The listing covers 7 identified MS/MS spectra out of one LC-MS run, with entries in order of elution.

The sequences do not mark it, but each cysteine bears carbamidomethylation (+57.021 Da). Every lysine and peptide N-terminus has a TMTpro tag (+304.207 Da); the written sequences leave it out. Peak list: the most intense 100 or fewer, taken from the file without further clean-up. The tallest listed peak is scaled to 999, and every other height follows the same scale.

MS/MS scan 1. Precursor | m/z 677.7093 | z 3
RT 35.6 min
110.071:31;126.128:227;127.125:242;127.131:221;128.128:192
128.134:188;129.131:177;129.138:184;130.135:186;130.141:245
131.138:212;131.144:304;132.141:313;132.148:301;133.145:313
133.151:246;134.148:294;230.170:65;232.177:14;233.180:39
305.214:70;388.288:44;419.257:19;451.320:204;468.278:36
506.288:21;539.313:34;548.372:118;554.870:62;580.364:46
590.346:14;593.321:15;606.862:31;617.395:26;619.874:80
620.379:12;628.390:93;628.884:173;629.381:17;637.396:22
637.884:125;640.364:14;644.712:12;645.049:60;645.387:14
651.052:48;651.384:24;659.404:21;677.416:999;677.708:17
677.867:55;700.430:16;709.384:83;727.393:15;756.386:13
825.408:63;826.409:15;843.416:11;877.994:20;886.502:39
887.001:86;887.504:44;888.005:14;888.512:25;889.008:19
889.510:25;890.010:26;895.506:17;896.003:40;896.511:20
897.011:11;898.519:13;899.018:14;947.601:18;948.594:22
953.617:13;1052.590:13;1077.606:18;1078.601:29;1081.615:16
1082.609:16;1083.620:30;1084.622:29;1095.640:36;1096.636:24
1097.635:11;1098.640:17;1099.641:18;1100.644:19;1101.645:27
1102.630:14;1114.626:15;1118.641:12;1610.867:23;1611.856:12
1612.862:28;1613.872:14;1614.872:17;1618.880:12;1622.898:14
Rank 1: NSSYS[+79.9663]PQKK (95%)
Precursor mass error: +2.0 ppm | Cleavages seen: 6 of 8 | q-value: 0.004 | Protein match: Protein FAM171B (FAM171B, Q6P995) | Residues: 432-440 | Stretches of unproven order: P6-K8
What each peak is: 126.128 [reporter ion] | 127.125 [reporter ion] | 127.131 [reporter ion] | 128.128 [reporter ion] | 128.134 [reporter ion] | 129.131 [reporter ion] | 129.138 [reporter ion] | 130.135 [reporter ion] | 130.141 [reporter ion] | 131.138 [reporter ion] | 131.144 [reporter ion] | 132.141 [reporter ion] | 132.148 [reporter ion] | 133.145 [reporter ion] | 133.151 [reporter ion] | 134.148 [reporter ion] | 305.214 [intact tag] | 419.257 [b1] | 451.320 [y1] | 506.288 [b2] | 554.870 [y4++] | 593.321 [b3] | 645.049 [precursor-H3PO4+++] | 645.387 [precursor-H3PO4+++ iso1] | 677.708 [precursor+++] | 756.386 [b4] | 825.408 [b5-H3PO4] | 826.409 [b5-H3PO4 iso1] | 1612.862 [y8] | 1613.872 [y8 iso1] | 1614.872 [y8 iso2]

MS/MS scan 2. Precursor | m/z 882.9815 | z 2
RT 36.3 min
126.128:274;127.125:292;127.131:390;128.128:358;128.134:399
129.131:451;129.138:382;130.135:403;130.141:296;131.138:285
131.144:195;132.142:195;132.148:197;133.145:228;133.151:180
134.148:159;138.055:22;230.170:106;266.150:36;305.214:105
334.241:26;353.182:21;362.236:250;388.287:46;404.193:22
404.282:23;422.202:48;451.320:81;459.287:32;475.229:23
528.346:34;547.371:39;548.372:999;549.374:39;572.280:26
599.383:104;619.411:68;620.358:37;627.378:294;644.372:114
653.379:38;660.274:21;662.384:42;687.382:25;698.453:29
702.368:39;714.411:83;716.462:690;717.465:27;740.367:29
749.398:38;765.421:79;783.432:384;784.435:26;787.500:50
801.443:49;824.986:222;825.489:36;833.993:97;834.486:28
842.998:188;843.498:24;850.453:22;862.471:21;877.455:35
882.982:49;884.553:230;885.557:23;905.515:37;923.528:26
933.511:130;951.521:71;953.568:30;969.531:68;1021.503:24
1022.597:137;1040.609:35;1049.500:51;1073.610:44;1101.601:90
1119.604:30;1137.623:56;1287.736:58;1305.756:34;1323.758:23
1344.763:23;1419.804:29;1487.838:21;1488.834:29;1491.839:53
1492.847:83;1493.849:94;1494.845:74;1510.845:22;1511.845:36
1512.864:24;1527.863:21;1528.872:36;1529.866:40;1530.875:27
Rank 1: GPPASS[+79.9663]PAPAPK (99%)
Precursor mass error: +0.9 ppm | Cleavages seen: 9 of 11 | Protein match: Zyxin (ZYX, Q15942) | Residues: 254-265 | Stretches of unproven order: P3-A4, S6-P7
What each peak is: 126.128 [reporter ion] | 127.125 [reporter ion] | 127.131 [reporter ion] | 128.128 [reporter ion] | 128.134 [reporter ion] | 129.131 [reporter ion] | 129.138 [reporter ion] | 130.135 [reporter ion] | 130.141 [reporter ion] | 131.138 [reporter ion] | 131.144 [reporter ion] | 132.142 [reporter ion] | 132.148 [reporter ion] | 133.145 [reporter ion] | 133.151 [reporter ion] | 134.148 [reporter ion] | 266.150 [internal PPA] | 305.214 [intact tag] | 334.241 [a1] | 353.182 [internal PPAS] | 362.236 [b1] | 451.320 [y1] | 459.287 [b2] | 528.346 [a3] | 548.372 [y2] | 549.374 [y2 iso1] | 599.383 [a4] | 619.411 [y3] | 627.378 [b4] | 653.379 [y11-H3PO4++] | 698.453 [y4-H2O] | 702.368 [y11++] | 714.411 [b5] | 716.462 [y4] | 717.465 [y4 iso1] | 783.432 [b6-H3PO4] | 784.435 [b6-H3PO4 iso1] | 787.500 [y5] | 833.993 [precursor-H3PO4++] | 882.982 [precursor++] | 951.521 [b8-H3PO4] | 953.568 [y7-H3PO4] | 1021.503 [a8] | 1040.609 [y8-H3PO4] | 1049.500 [b8] | 1119.604 [b10-H3PO4] | 1305.756 [y11-H3PO4]

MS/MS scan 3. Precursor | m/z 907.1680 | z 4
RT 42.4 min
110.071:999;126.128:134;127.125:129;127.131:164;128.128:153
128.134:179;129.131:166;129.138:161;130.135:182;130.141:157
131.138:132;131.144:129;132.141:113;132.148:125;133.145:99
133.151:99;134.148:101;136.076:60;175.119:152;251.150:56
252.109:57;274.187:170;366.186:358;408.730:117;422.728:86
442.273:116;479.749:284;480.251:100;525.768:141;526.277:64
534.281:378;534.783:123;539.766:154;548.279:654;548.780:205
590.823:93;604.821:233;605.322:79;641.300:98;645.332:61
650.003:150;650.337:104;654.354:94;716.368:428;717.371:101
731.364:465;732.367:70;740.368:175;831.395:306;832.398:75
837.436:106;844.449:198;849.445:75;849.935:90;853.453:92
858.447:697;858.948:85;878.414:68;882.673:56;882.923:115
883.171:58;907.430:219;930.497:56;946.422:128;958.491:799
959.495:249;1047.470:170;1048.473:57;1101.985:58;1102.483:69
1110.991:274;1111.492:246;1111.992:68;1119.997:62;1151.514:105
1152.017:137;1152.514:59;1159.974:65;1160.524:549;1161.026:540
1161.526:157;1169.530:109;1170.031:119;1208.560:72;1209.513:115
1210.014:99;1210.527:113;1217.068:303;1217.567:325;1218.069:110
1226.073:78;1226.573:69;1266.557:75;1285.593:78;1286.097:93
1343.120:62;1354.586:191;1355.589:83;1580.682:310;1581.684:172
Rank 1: HSSDINHLVTQGRES[+79.9663]PEGSYTDDANQEVR (95%)
Precursor mass error: +0.7 ppm | Cleavages seen: 16 of 28 | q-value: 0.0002 | Protein match: Formin-binding protein 1-like (FNBP1L, Q5T0N5) | Residues: 487-515 | Stretches of unproven order: S2-D4, T10-S15, P16-E17, G18-Y20, N25-E27
What each peak is: 110.071 [H immonium] | 126.128 [reporter ion] | 127.125 [reporter ion] | 127.131 [reporter ion] | 128.128 [reporter ion] | 128.134 [reporter ion] | 129.131 [reporter ion] | 129.138 [reporter ion] | 130.135 [reporter ion] | 130.141 [reporter ion] | 131.138 [reporter ion] | 131.144 [reporter ion] | 132.141 [reporter ion] | 132.148 [reporter ion] | 133.145 [reporter ion] | 133.151 [reporter ion] | 134.148 [reporter ion] | 136.076 [Y immonium] | 175.119 [y1] | 251.150 [internal HL] | 252.109 [internal NH] | 274.187 [y2] | 366.186 [b4++] | 422.728 [b5++] | 442.273 [b1] | 479.749 [b6++] | 480.251 [b6++ iso1] | 539.766 [b7-NH3++] | 548.279 [b7++] | 548.780 [b7++ iso1] | 604.821 [b8++] | 605.322 [b8++ iso1] | 645.332 [y5] | 654.354 [b9++] | 716.368 [y6] | 717.371 [y6 iso1] | 731.364 [b4] | 732.367 [b4 iso1] | 831.395 [y7] | 832.398 [y7 iso1] | 844.449 [b5] | 882.673 [precursor-H3PO4++++] | 882.923 [precursor-H3PO4++++ iso1] | 883.171 [precursor-H3PO4++++ iso2] | 930.497 [a6] | 946.422 [y8] | 958.491 [b6] | 959.495 [b6 iso1] | 1047.470 [y9] | 1048.473 [y9 iso1] | 1110.991 [y20-H3PO4++] | 1111.492 [y20-H3PO4++ iso1] | 1111.992 [y20-H3PO4++ iso2] | 1159.974 [y20++] | 1160.524 [y21-H3PO4++] | 1161.026 [y21-H3PO4++ iso1] | 1161.526 [y21-H3PO4++ iso2] | 1209.513 [y21++] | 1210.014 [y21++ iso1] | 1217.068 [y22-H3PO4++] | 1217.567 [y22-H3PO4++ iso1] | 1218.069 [y22-H3PO4++ iso2] | 1285.593 [y23-H3PO4++] | 1286.097 [y23-H3PO4++ iso1] | 1354.586 [y12] | 1355.589 [y12 iso1] | 1580.682 [y14] | 1581.684 [y14 iso1]

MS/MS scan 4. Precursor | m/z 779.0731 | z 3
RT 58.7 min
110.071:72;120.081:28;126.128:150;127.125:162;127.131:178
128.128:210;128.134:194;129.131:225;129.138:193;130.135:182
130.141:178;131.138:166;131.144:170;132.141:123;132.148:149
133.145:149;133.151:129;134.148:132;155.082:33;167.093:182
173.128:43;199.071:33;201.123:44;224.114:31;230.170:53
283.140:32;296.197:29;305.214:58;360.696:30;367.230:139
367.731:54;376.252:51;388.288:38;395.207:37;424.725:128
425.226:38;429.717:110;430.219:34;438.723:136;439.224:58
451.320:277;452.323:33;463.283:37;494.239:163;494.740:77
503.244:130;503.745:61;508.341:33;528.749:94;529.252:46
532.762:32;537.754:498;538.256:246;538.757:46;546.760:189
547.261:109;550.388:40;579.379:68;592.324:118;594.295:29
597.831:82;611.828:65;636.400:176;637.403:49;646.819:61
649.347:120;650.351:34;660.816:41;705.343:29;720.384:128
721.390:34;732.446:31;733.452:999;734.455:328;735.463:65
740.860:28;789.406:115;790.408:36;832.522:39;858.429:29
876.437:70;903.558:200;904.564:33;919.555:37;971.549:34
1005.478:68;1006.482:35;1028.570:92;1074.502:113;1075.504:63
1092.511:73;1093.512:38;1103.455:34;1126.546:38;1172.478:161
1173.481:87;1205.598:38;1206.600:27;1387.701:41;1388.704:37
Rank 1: ASEGAS[+79.9663]SESLLSVPGQK (85%) or ASEGASS[+79.9663]ESLLSVPGQK (10%)
The site of the modification is ambiguous.
Precursor mass error: +0.4 ppm | Cleavages seen: 12 of 16 | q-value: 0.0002 | Protein match: DmX-like protein 2 (DMXL2, Q8TDJ6) | Residues: 924-940 | Stretches of unproven order: S6-E8, S9-L11
What each peak is under the best match: 126.128 [reporter ion] | 127.125 [reporter ion] | 127.131 [reporter ion] | 128.128 [reporter ion] | 128.134 [reporter ion] | 129.131 [reporter ion] | 129.138 [reporter ion] | 130.135 [reporter ion] | 130.141 [reporter ion] | 131.138 [reporter ion] | 131.144 [reporter ion] | 132.141 [reporter ion] | 132.148 [reporter ion] | 133.145 [reporter ion] | 133.151 [reporter ion] | 134.148 [reporter ion] | 155.082 [internal PG] | 173.128 [internal SL-CO] | 201.123 [internal SL] | 283.140 [internal PGQ] | 305.214 [intact tag] | 367.230 [y4++] | 367.731 [y4++ iso1] | 376.252 [b1] | 451.320 [y1] | 452.323 [y1 iso1] | 463.283 [b2] | 579.379 [y2] | 592.324 [b3] | 636.400 [y3] | 637.403 [y3 iso1] | 649.347 [b4] | 650.351 [b4 iso1] | 720.384 [b5] | 721.390 [b5 iso1] | 733.452 [y4] | 734.455 [y4 iso1] | 735.463 [y4 iso2] | 789.406 [b6-H3PO4] | 790.408 [b6-H3PO4 iso1] | 832.522 [y5] | 876.437 [b7-H3PO4] | 919.555 [y6] | 1005.478 [b8-H3PO4] | 1006.482 [b8-H3PO4 iso1] | 1092.511 [b9-H3PO4] | 1093.512 [b9-H3PO4 iso1] | 1103.455 [b8] | 1172.478 [b9-H2O] | 1173.481 [b9-H2O iso1] | 1205.598 [b10-H3PO4] | 1206.600 [b10-H3PO4 iso1]

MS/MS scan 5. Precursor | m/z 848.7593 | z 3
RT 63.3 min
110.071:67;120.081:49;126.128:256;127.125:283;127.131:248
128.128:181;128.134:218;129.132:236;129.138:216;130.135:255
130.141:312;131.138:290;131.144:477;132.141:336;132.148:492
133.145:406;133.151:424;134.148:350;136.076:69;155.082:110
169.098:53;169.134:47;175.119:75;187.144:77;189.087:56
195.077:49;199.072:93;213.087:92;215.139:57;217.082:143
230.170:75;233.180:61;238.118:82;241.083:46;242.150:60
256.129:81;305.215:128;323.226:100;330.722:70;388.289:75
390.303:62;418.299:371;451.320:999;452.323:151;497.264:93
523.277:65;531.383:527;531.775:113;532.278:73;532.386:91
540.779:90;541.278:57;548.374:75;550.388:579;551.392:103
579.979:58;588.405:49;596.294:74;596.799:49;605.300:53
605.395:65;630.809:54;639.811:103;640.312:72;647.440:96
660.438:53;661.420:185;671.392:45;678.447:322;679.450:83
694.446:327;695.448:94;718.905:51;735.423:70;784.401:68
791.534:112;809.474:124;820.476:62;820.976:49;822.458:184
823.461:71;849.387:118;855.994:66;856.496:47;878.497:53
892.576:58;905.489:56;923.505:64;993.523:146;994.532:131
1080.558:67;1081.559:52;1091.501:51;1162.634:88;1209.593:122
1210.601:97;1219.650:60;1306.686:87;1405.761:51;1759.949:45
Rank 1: IIYDS[+79.9663]DSESEETLQVK (99%)
Precursor mass error: +0.8 ppm | Cleavages seen: 10 of 15 | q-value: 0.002 | Protein match: Replication factor C subunit 1 (RFC1, P35251) | Residues: 65-80 | Stretches of unproven order: S5-D6, S7-E11
What each peak is: 126.128 [reporter ion] | 127.125 [reporter ion] | 127.131 [reporter ion] | 128.128 [reporter ion] | 128.134 [reporter ion] | 129.132 [reporter ion] | 129.138 [reporter ion] | 130.135 [reporter ion] | 130.141 [reporter ion] | 131.138 [reporter ion] | 131.144 [reporter ion] | 132.141 [reporter ion] | 132.148 [reporter ion] | 133.145 [reporter ion] | 133.151 [reporter ion] | 134.148 [reporter ion] | 136.076 [Y immonium] | 187.144 [internal TL-CO] | 189.087 [internal SE-CO] | 199.072 [internal SE-H2O] | 215.139 [internal TL] | 217.082 [internal SE] | 242.150 [internal LQ] | 305.215 [intact tag] | 390.303 [a1] | 418.299 [b1] | 451.320 [y1] | 452.323 [y1 iso1] | 531.383 [b2] | 532.386 [b2 iso1] | 550.388 [y2] | 551.392 [y2 iso1] | 660.438 [y3-H2O] | 661.420 [y3-NH3] | 678.447 [y3] | 679.450 [y3 iso1] | 694.446 [b3] | 695.448 [b3 iso1] | 791.534 [y4] | 809.474 [b4] | 878.497 [b5-H3PO4] | 892.576 [y5] | 993.523 [b6-H3PO4] | 994.532 [b6-H3PO4 iso1] | 1080.558 [b7-H3PO4] | 1081.559 [b7-H3PO4 iso1] | 1091.501 [b6] | 1209.593 [b8-H3PO4] | 1210.601 [b8-H3PO4 iso1]

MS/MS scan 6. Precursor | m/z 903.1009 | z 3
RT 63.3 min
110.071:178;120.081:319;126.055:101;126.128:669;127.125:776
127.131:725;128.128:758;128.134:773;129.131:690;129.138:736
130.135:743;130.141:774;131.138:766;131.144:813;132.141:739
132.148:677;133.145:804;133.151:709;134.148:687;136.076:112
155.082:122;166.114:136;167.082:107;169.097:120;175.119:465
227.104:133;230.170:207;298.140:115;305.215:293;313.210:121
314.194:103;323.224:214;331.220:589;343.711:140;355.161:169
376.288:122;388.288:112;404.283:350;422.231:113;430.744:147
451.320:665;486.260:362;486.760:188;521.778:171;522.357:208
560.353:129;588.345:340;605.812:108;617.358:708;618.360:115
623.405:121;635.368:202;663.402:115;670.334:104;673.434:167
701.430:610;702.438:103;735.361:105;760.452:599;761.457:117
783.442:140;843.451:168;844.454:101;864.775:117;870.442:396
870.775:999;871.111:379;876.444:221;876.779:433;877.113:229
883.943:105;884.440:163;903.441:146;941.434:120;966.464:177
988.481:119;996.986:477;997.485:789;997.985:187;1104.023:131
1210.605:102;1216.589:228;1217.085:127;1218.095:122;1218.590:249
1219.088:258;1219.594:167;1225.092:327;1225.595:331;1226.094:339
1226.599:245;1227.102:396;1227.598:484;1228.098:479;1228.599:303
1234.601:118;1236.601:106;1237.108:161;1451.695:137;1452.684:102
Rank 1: VSGS[+79.9663]PEQAVEENLSSYSLDRR (99%)
Precursor mass error: -0.5 ppm | Cleavages seen: 7 of 20 | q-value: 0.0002 | Protein match: Transforming acidic coiled-coil-containing protein 3 (TACC3, Q9Y6A5) | Residues: 174-194 | Stretches of unproven order: S2-S4, P5-E6, Q7-E10, N12-D19
What each peak is: 126.128 [reporter ion] | 127.125 [reporter ion] | 127.131 [reporter ion] | 128.128 [reporter ion] | 128.134 [reporter ion] | 129.131 [reporter ion] | 129.138 [reporter ion] | 130.135 [reporter ion] | 130.141 [reporter ion] | 131.138 [reporter ion] | 131.144 [reporter ion] | 132.141 [reporter ion] | 132.148 [reporter ion] | 133.145 [reporter ion] | 133.151 [reporter ion] | 134.148 [reporter ion] | 136.076 [Y immonium] | 166.114 [y2++] | 175.119 [y1] | 305.215 [intact tag] | 313.210 [y2-H2O] | 314.194 [y2-NH3] | 331.220 [y2] | 355.161 [internal PEQ] | 376.288 [a1] | 404.283 [b1] | 605.812 [y10++] | 617.358 [b4-H3PO4] | 618.360 [b4-H3PO4 iso1] | 670.334 [y11++] | 843.451 [b6-H3PO4] | 844.454 [b6-H3PO4 iso1] | 870.442 [precursor-H3PO4+++] | 870.775 [precursor-H3PO4+++ iso1] | 871.111 [precursor-H3PO4+++ iso2] | 883.943 [y15++] | 884.440 [y15++ iso1] | 941.434 [b6] | 966.464 [y8-NH3] | 988.481 [y17-NH3++] | 996.986 [y17++] | 997.485 [y17++ iso1] | 997.985 [y17++ iso2]

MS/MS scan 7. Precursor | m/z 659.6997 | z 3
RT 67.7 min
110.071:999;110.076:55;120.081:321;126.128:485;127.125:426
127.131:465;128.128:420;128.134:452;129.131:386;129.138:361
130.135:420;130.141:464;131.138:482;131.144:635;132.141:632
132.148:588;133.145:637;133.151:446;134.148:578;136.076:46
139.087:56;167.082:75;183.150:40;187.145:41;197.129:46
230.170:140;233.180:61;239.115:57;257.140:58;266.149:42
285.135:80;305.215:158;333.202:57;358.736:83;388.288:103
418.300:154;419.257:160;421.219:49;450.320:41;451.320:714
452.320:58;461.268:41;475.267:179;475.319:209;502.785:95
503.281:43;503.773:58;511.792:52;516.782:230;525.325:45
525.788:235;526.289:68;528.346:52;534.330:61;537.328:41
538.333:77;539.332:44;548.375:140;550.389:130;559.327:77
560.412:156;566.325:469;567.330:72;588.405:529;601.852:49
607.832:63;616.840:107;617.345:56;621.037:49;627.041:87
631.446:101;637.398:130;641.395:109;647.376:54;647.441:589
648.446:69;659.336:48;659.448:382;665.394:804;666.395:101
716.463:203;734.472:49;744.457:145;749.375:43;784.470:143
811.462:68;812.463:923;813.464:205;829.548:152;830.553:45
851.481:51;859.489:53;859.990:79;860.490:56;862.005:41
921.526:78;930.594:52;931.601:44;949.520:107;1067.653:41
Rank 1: NFVFHTLS[+79.9663]PVK (95%) or NFVFHT[+79.9663]LSPVK (5%)
The site of the modification is ambiguous.
Precursor mass error: -0.5 ppm | Cleavages seen: 9 of 10 | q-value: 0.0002 | Protein match: Claspin (CLSPN, Q9HAW4) | Residues: 1282-1292 | Stretches of unproven order: L7-S8
What each peak is under the best match: 110.071 [H immonium] | 120.081 [F immonium] | 126.128 [reporter ion] | 127.125 [reporter ion] | 127.131 [reporter ion] | 128.128 [reporter ion] | 128.134 [reporter ion] | 129.131 [reporter ion] | 129.138 [reporter ion] | 130.135 [reporter ion] | 130.141 [reporter ion] | 131.138 [reporter ion] | 131.144 [reporter ion] | 132.141 [reporter ion] | 132.148 [reporter ion] | 133.145 [reporter ion] | 133.151 [reporter ion] | 134.148 [reporter ion] | 197.129 [internal PV] | 239.115 [internal HT] | 257.140 [internal FH-CO] | 285.135 [internal FH] | 305.215 [intact tag] | 358.736 [y4-H3PO4++] | 419.257 [b1] | 451.320 [y1] | 452.320 [y1 iso1] | 475.267 [b5++] | 516.782 [b6-H2O++] | 525.788 [b6++] | 526.289 [b6++ iso1] | 534.330 [y7-H3PO4++] | 538.333 [a2] | 539.332 [a2 iso1] | 550.389 [y2] | 566.325 [b2] | 567.330 [b2 iso1] | 616.840 [b8-H3PO4++] | 617.345 [b8-H3PO4++ iso1] | 627.041 [precursor-H3PO4+++] | 637.398 [a3] | 647.441 [y3] | 648.446 [y3 iso1] | 665.394 [b3] | 666.395 [b3 iso1] | 716.463 [y4-H3PO4] | 784.470 [a4] | 812.463 [b4] | 813.464 [b4 iso1] | 829.548 [y5-H3PO4] | 830.553 [y5-H3PO4 iso1] | 921.526 [a5] | 930.594 [y6-H3PO4] | 931.601 [y6-H3PO4 iso1] | 949.520 [b5] | 1067.653 [y7-H3PO4]

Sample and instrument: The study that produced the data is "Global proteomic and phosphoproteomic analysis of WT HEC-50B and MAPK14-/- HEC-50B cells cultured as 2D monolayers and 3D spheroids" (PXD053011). The analysed material came from Homo sapiens. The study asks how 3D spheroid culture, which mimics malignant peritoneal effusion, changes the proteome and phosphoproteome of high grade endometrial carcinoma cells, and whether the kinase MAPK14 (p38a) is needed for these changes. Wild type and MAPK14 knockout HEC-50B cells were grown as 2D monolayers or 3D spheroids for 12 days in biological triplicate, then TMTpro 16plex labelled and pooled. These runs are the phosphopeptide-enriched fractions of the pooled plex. Peptides were produced with trypsin as the protease. Data were collected with HCD fragmentation on Orbitrap Exploris 480.